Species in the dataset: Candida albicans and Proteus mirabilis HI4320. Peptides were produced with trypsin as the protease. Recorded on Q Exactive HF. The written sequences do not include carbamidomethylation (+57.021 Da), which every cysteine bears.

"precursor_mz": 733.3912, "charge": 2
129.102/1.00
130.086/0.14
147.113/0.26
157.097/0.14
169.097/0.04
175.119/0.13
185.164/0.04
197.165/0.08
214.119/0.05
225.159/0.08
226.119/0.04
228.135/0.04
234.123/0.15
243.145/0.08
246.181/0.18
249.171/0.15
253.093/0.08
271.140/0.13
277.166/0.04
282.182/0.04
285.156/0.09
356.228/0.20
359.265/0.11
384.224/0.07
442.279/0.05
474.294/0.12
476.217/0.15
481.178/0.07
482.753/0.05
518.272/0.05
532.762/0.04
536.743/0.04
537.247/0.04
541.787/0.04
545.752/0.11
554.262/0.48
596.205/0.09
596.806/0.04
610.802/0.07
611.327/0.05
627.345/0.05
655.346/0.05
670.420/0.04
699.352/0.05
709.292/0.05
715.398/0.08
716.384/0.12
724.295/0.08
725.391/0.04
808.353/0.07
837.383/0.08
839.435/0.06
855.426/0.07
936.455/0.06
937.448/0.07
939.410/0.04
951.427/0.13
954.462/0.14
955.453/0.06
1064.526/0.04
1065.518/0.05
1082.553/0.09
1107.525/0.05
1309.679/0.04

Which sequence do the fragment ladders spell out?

For the precursor at m/z 733.3912 in charge state 2+, the neutral mass is 1464.768 Da.

y ladder from the C-terminus, baseline water + proton = 19.018:
y1 147.113: +128.095 = K
y2 246.181: +99.068 = V
y3 359.265: +113.084 = L/I
y4 474.294: +115.029 = D
y6 725.391: +251.097 = a gap, perhaps H + N
y7 839.435: +114.044 = N
y8 954.462: +115.027 = D
y9 1082.553: +128.091 = K
y(n) 1309.679: +227.126 = a gap, perhaps A + R, or L/I + N, or Q + V
From the last y ion up to MH+: 156.10 = a gap, perhaps R, or G + V

b ladder (N-terminus first), start = proton (1.007):
b(n) 157.097: +156.090 = a gap, perhaps R, or G + V
b(n) 214.119: +57.022 = G
b(n) 271.140: +57.021 = G
b(n) 384.224: +113.084 = L/I
b(n) 627.345: +243.121 = a gap, perhaps D + K, or R + S
b(n) 855.426: +228.081 = a gap, perhaps M + P, or N + N
b(n) 1107.525: +252.099 = a gap, perhaps D + H
What is left from the last b ion to MH+ less water: 340.24 = a gap of unknown composition

Given the precursor mass, the b ion at 855.426 and the y ion at 725.391 break bonds that are 114.03 apart: N
Given the precursor mass, the b ion at 855.426 and the y ion at 474.294 break bonds that are 137.06 apart: H

Sequence with mass gaps: <156.090>GGLKDNNHDLVK. Read L as L or I.

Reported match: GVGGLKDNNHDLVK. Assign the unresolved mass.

GV accounts for the 156.090 gap (calc. 156.090).
Whole peptide: calculated 1464.768 Da, measured 1464.768.

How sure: 99%
Matched peaks:
mz,ion
129.102,a2
130.086,y1-NH3
147.113,y1
157.097,b2
214.119,b3
228.135,GGL internal
243.145,a4
246.181,y2
253.093,HD internal
271.140,b4
356.228,a5
359.265,y3
384.224,b5
474.294,y4
481.178,DNNH internal
541.787,y9++
545.752,b11-NH3++
554.262,b11++
610.802,b12++
627.345,b7
655.346,y12++
725.391,y6
839.435,y7
855.426,b9
936.455,y8-H2O
954.462,y8
1082.553,y9
1107.525,b11
1309.679,y12